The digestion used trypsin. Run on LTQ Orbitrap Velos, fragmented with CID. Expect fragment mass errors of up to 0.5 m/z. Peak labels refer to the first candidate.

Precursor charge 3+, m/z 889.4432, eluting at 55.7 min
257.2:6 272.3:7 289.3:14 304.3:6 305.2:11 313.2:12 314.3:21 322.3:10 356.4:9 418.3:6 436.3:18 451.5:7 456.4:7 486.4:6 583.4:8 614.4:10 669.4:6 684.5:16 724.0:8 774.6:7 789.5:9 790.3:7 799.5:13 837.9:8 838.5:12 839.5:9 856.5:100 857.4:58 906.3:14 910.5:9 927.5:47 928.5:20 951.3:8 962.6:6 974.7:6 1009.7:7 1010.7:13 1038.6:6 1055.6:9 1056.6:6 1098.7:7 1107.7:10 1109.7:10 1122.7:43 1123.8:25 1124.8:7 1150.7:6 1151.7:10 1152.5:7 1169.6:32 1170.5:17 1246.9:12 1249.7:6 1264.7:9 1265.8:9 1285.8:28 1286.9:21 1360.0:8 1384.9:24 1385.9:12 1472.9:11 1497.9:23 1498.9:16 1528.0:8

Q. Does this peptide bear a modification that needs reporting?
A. Yes, the peptide carries an iTRAQ 8-plex tag on the N-terminus and oxidation on M17.

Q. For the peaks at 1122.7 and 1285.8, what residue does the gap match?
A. A difference of 163.1 is observed; it matches tyrosine (Y), residue mass 163.1.

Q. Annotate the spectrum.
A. 289.3 -> y2 +NR, 436.3 -> y3 +F, 583.4 -> y4 +M(+15.99), 684.5 -> y5 +T, 799.5 -> y6 +D, 856.5 -> y7 +G, 927.5 -> y8 +A, 1055.6 -> y9 +Q, 1169.6 -> y10 +N, 789.5 -> b4, 1009.7 -> b6 +YG, 1122.7 -> b7 +I, 1285.8 -> b8 +Y, 1384.9 -> b9 +V, 1497.9 -> b10 +I, 906.3 -> b13(2+) +NQA, 1246.9 -> b19(2+), 272.3 -> y2-NH3, 418.3 -> y3-H2O, 838.5 -> y7-H2O, 910.5 -> y8-NH3, 1038.6 -> y9-NH3, 1264.7 -> y11-H2O, 857.4 -> y7+i, 928.5 -> y8+i, 1056.6 -> y9+i, 1123.8 -> b7+i, 1170.5 -> y10+i, 1286.9 -> b8+i, 1385.9 -> b9+i, 1498.9 -> b10+i

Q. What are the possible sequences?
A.
#1 (+304.21)-QQLDYGIYVINQAGDTM(+15.99)FNR [0.99]

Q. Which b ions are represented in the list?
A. b4, b6, b7, b8, b9, b10, b13 and b19.